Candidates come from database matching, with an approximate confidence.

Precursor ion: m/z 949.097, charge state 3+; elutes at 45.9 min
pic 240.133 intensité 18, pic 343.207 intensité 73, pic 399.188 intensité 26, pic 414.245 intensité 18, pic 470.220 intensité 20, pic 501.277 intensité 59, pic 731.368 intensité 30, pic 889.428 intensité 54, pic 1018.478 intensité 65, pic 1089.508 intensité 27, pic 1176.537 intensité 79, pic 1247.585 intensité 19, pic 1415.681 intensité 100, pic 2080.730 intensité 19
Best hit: SETQNDQSAPTAEAPAASAESATESAPAR
Reliability: very likely, 90%
Modifications: none; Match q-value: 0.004; From protein: Transcription termination factor Rho (rho, A0A4Y4B8I8); Measured neutral mass: 2844.269 Da; Peptide ends: one end was not made by the enzyme; Order not fixed by the main ion series: S1-A14, P15-A16, S21-A22, T23-E24, P27-R29
Fragment assignments: 343.207 (y3), 414.245 (y4), 501.277 (y5), 731.368 (y7), 889.428 (y9), 1018.478 (y10), 1089.508 (y11), 1176.537 (y12), 1247.585 (y13), 1415.681 (y15), 240.133 (int APA), 399.188 (int PTAE), 470.220 (int PTAEA)

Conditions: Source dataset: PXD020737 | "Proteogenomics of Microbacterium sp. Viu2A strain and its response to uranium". Taxon: Microbacterium sp. Conditions of this sample: strain: Viu2A. Protease for the digest: trypsin. The peptides were measured on Q Exactive HF.